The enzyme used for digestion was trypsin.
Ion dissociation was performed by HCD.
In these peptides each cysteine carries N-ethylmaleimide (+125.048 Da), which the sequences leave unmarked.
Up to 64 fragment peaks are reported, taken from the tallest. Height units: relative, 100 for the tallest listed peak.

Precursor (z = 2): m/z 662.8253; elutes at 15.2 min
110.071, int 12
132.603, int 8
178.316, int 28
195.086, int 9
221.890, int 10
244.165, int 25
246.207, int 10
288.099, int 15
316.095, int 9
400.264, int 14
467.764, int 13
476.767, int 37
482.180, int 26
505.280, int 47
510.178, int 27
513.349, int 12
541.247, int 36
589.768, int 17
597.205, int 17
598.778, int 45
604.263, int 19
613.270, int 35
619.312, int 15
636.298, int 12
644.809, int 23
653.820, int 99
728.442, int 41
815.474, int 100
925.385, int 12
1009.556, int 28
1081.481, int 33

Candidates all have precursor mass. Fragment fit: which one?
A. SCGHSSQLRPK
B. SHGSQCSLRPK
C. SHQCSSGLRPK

Choice A, SCGHSSQLRPK. Matched ions (b and y): 16 for A, 8 for B and 8 for C.

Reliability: very high
Peak labels:
m/z 244.165: y2
m/z 400.264: y3
m/z 513.349: y4
m/z 728.442: y6
m/z 815.474: y7
m/z 476.767: y8++
m/z 1009.556: y9
m/z 505.280: y9++
m/z 619.312: y10++
m/z 316.095: b2
m/z 510.178: b4
m/z 597.205: b5
m/z 925.385: b8
m/z 1081.481: b9
m/z 541.247: b9++
m/z 589.768: b10++
m/z 467.764: y8-H2O++
m/z 288.099: a2
m/z 482.180: a4
m/z 653.820: p-H2O++
m/z 195.086: internal GH
m/z 110.071: immonium H